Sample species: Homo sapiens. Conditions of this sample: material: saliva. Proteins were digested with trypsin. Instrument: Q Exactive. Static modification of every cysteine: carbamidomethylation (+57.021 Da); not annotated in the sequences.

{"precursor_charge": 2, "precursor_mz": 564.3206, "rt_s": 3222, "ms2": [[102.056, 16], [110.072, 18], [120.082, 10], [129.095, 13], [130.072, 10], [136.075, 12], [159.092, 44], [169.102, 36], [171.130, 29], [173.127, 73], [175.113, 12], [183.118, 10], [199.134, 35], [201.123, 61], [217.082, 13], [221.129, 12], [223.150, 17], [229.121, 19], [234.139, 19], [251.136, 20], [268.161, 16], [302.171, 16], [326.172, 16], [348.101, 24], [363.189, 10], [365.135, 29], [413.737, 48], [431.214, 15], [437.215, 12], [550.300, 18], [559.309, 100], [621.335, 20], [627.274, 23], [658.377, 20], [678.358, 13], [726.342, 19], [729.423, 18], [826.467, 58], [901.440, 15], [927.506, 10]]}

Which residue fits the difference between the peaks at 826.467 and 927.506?
gap=101.039; residue=threonine (T); residue mass=101.048

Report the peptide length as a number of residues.
Length: 11 residues.

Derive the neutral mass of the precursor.
1126.627 Da, i.e. (m/z − 1.00728) × 2.

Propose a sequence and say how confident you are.
SLTPAVPVESK (prob. 99%)

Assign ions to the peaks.
imm E 102.056; a2 173.127; b2 201.123; int. ES 217.082; b3 302.171; int. PVE 326.172; y3 363.189; y8 2+ 413.737; y5 559.309; y6 658.377; y8 826.467; y9 927.506

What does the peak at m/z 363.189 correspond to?
The peak at m/z 363.189 is assigned to y3, which represents the last 3 residues (ESK), charge 1+.

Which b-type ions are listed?
b2 and b3.

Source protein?
Calpastatin (CAST, P20810), residues 133 to 143.

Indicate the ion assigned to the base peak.
mz=559.309; ion=y5; description=the last 5 residues (PVESK), charge 1+